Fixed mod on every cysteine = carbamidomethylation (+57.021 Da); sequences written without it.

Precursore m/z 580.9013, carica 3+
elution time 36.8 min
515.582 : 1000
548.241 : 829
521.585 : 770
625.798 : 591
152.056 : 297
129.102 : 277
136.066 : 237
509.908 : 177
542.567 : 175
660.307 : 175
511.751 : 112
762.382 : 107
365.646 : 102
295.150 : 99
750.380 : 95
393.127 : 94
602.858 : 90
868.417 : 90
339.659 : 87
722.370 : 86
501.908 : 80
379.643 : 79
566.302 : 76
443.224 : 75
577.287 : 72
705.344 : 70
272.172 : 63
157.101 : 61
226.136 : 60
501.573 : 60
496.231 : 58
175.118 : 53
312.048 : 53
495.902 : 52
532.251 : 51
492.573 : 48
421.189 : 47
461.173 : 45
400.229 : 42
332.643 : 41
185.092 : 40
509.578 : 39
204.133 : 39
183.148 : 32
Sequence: S[Phospho]RS[Phospho]PMHYMYRPR, 99%
Modified residues: phosphorylation on S1 and phosphorylation on S3 | Molecular formula: C68H107N23O23P2S2 | Monoisotopic mass: 1739.6827 Da | Matched intensity: 35% | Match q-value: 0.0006 | Protein: Zinc finger protein 638 (ZNF638, Q14966)
Peak assignments: 175.12 is y1, 272.17 is y2, 379.64 is b6-H3PO4++, 393.13 is b3-H3PO4, 443.22 is y6++, 461.17 is b7-H3PO4++, 511.75 is y7++, 548.24 is prec-H3PO4+++, 625.80 is y9++, 660.31 is y10-H3PO4++, 705.34 is y5-NH3, 722.37 is y5, 868.42 is y6-NH3

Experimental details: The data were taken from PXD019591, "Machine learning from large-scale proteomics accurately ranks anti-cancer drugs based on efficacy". Sample origin: Homo sapiens. Recorded for this sample: material: cancer cell line. Proteins were digested with trypsin. Which instrument? Q Exactive Plus.